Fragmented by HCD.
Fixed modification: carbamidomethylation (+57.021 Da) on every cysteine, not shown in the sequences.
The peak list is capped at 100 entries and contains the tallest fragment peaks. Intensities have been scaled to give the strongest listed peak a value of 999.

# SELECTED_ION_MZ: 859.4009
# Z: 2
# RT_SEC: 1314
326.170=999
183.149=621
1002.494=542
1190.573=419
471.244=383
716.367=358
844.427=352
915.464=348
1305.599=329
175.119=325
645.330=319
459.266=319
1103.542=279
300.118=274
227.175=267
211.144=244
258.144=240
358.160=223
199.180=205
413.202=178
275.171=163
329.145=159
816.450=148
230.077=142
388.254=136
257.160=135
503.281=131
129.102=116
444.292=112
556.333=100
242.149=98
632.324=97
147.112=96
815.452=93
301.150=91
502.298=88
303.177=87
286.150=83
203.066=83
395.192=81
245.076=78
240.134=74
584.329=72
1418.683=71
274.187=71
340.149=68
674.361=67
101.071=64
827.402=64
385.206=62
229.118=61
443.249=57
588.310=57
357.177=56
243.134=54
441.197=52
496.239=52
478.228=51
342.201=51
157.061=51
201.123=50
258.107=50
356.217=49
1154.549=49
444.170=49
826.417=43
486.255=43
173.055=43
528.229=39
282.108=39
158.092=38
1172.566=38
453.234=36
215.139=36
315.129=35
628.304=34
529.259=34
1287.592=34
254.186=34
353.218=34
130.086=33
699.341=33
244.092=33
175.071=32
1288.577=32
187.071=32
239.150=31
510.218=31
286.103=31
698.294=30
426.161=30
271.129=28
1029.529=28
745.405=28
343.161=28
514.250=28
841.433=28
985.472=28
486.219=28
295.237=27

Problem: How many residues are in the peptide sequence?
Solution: The peptide is 17 residues long.

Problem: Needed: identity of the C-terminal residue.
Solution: The residue is arginine (R).

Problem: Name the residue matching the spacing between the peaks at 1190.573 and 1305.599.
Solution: The observed gap, 115.026, agrees with the residue mass of aspartate (D), 115.027.

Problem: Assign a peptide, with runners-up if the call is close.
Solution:
1) SDPLDSTSAQAGEGVQR	99%

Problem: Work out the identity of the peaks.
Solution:
- Q immonium, 101.071
- y(1)-NH3, 158.092
- a(2), 175.071
- y(1), 175.119
- internal PL-CO, 183.149
- internal GE, 187.071
- internal LD-CO, 201.123
- b(2), 203.066
- internal PL, 211.144
- internal LD, 229.118
- internal GEG, 244.092
- internal AGE, 258.107
- b(3)-H2O, 282.108
- y(2)-NH3, 286.150
- b(3), 300.118
- y(2), 303.177
- internal AGEG, 315.129
- internal DPL, 326.170
- internal GEGV, 343.161
- a(4), 385.206
- b(4)-H2O, 395.192
- b(4), 413.202
- internal DPLD, 441.197
- y(4), 459.266
- b(5)-H2O, 510.218
- internal PLDST, 514.250
- b(5), 528.229
- y(5), 588.310
- y(6)-NH3, 628.304
- y(6), 645.330
- b(7)-H2O, 698.294
- y(7)-NH3, 699.341
- y(7), 716.367
- y(8)-H2O, 826.417
- y(8)-NH3, 827.402
- y(8), 844.427
- y(9), 915.464
- y(10)-NH3, 985.472
- y(10), 1002.494
- y(11), 1103.542
- y(12)-H2O, 1172.566
- y(12), 1190.573
- y(13)-H2O, 1287.592
- y(13)-NH3, 1288.577
- y(13), 1305.599
- y(14), 1418.683

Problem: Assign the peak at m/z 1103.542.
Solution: The annotation at m/z 1103.542 is y(11), which stands for the last 11 residues (TSAQAGEGVQR), charge 1+.